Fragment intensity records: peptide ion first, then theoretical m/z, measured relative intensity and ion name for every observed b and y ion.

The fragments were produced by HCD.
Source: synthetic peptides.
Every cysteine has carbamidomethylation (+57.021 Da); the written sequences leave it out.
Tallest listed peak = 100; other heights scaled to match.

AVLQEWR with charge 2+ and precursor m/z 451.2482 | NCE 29
171.113 36 b2
175.119 16 y1
284.197 4 b3
309.653 2 y4 2+
361.198 19 y2
366.195 11 y5 2+
490.241 41 y3
618.299 60 y4
731.383 100 y5
830.452 2 y6

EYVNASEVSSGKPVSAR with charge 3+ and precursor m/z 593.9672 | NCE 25
293.113 14 b2
392.182 3 b3
401.233 2 y8 2+
444.749 6 y9 2+
494.283 8 y10 2+
529.309 8 y5
558.804 12 y11 2+
602.320 57 y12 2+
637.839 45 y13 2+
694.860 100 y14 2+
714.426 2 y7
744.394 54 y15 2+
801.458 2 y8
825.926 2 y16 2+
888.490 4 y9
987.558 2 y10

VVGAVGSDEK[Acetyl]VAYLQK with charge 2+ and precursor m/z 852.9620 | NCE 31
147.113 7 y1
199.144 26 b2
256.166 53 b3
275.171 11 y2
327.203 77 b4
388.255 22 y3
426.271 7 b5
483.293 1 b6
551.319 30 y4
622.356 44 y5
685.352 1 b8
689.864 4 y12 2+
721.424 21 y6
814.394 1 b9
891.530 12 y7
984.500 4 b10
1020.572 11 y8
1135.599 16 y9
1222.631 23 y10
1279.653 100 y11
1378.721 31 y12
1449.758 2 y13
1506.780 23 y14

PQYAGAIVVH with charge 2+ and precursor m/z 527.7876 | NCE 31
156.077 100 y1
226.119 96 b2
255.145 39 y2
333.700 1 y7 2+
354.214 17 y3
389.182 23 b3
460.219 10 b4
467.298 7 y4
479.261 2 y9 2+
517.241 2 b5
538.335 3 y5
588.278 12 b6
595.356 17 y6
666.393 19 y7
701.362 13 b7
800.430 9 b8
829.457 40 y8
899.499 3 b9
957.515 5 y9

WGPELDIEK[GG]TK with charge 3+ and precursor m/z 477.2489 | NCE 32
147.113 8 y1
244.108 5 b2
248.160 25 y2
366.716 6 y5 2+
470.203 22 b4
490.298 68 y3
583.287 12 b5
593.819 6 y9 2+
619.341 100 y4
622.330 2 y10 2+
698.314 35 b6
732.425 30 y5
811.398 4 b7
847.452 20 y6
960.536 8 y7
1089.579 4 y8

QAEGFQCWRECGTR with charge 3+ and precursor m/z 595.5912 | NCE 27
175.119 2 y1
200.103 9 b2
329.146 2 b3
389.685 16 y6 2+
482.725 20 y7 2+
493.219 2 y4
562.740 61 y8 2+
622.261 7 y5
626.769 100 y9 2+
700.303 28 y10 2+
728.814 95 y11 2+
793.335 78 y12 2+
828.854 22 y13 2+

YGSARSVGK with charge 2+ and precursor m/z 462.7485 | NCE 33
147.113 20 y1
204.134 22 y2
221.092 16 b2
308.124 4 b3
352.706 9 y7 2+
381.217 21 y8 2+
546.336 6 y5
617.373 11 y6
622.294 8 b6
704.405 35 y7
721.363 17 b7
761.426 100 y8
778.384 20 b8

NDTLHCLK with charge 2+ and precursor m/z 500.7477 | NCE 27
147.113 32 y1
230.077 78 b2
260.197 11 y2
279.147 7 y4 2+
331.125 26 b3
335.689 3 y5 2+
386.213 53 y6 2+
420.228 51 y3
443.726 52 y7 2+
557.286 100 y4
581.268 16 b5
670.370 70 y5
741.298 11 b6
771.418 94 y6
854.383 18 b7
886.445 19 y7

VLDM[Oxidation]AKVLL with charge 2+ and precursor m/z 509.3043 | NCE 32
132.102 43 y1
213.160 49 b2
245.186 26 y2
328.187 19 b3
337.681 5 b6 2+
344.254 2 y3
387.215 2 b7 2+
403.228 5 y7 2+
459.770 11 y8 2+
472.349 15 y4
475.222 7 b4
543.386 23 y5
546.259 17 b5
674.354 100 b6
690.422 21 y6
773.423 64 b7
805.449 74 y7
886.507 16 b8
918.533 15 y8

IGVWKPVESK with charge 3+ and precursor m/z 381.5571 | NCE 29
147.113 9 y1
171.113 9 b2
234.145 31 y2
280.158 5 y5 2+
344.205 2 y6 2+
363.187 10 y3
437.245 20 y7 2+
462.256 6 y4
486.779 4 y8 2+
515.290 38 y9 2+
559.309 100 y5
687.404 28 y6
873.483 20 y7

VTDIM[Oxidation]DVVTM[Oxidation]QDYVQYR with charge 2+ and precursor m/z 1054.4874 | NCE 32
175.119 24 y1
201.123 28 b2
316.150 64 b3
338.182 32 y2
429.234 17 b4
466.241 51 y3
565.309 33 y4
576.270 17 b5
691.297 38 b6
728.373 75 y5
790.365 20 b7
843.400 32 y6
971.458 47 y7
1118.494 28 y8
1137.517 4 b10
1219.541 100 y9
1318.610 79 y10
1417.678 13 y11
1532.705 26 y12

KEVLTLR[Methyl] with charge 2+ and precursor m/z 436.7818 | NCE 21
189.135 7 y1
258.145 8 b2
302.219 3 y2
357.213 10 b3
403.266 15 y3
470.297 5 b4
516.350 31 y4
615.419 73 y5
684.429 2 b6
744.461 100 y6

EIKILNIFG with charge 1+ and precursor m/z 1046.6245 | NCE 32
223.108 3 y2
243.134 8 b2
336.192 3 y3
371.229 38 b3
450.235 3 y4
484.313 100 b4
563.319 11 y5
597.397 53 b5
676.403 15 y6
711.440 36 b6
804.498 13 y7
824.524 36 b7
917.582 3 y8
971.592 9 b8

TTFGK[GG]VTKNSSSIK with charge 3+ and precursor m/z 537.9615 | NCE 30
147.113 5 y1
203.103 16 b2
260.197 2 y2
432.743 2 y8 2+
482.277 1 y9 2+
521.293 2 y5
546.296 3 b9 2+
603.346 7 y10 2+
631.857 35 y11 2+
635.336 5 y6
705.391 100 y12 2+
755.915 15 y13 2+
763.431 2 y7
864.479 6 y8
963.547 5 y9